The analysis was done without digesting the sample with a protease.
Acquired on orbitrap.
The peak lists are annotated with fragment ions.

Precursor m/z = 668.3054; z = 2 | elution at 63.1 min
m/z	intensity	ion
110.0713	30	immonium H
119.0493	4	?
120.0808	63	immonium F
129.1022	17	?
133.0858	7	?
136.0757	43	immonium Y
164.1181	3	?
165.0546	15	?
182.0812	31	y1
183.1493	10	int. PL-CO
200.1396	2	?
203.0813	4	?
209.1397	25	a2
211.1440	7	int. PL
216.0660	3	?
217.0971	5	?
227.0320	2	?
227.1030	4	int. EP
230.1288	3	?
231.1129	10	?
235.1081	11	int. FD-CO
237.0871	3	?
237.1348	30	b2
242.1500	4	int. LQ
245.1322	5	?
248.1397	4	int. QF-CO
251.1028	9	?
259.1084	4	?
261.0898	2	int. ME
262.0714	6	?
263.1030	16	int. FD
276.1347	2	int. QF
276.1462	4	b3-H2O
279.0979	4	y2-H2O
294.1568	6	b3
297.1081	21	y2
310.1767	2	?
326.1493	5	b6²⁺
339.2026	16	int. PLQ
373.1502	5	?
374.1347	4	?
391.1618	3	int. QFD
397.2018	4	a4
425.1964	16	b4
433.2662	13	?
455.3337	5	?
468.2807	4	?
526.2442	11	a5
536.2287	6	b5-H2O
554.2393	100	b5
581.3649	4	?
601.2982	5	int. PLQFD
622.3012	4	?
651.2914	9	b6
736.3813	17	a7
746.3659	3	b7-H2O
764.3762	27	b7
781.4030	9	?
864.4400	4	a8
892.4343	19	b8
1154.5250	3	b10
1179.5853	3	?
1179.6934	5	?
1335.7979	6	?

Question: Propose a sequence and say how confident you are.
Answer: HVGMEPLQFDY [99%]

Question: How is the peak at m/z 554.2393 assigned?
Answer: m/z 554.2393 is identified as b5, representing the first 5 residues (HVGME), charge 1+.

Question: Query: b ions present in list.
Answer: b2, b3, b4, b5, b6, b7, b8 and b10.

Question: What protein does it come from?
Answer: Pumilio homolog 1 (PUM1, Q14671), residues 352 to 362.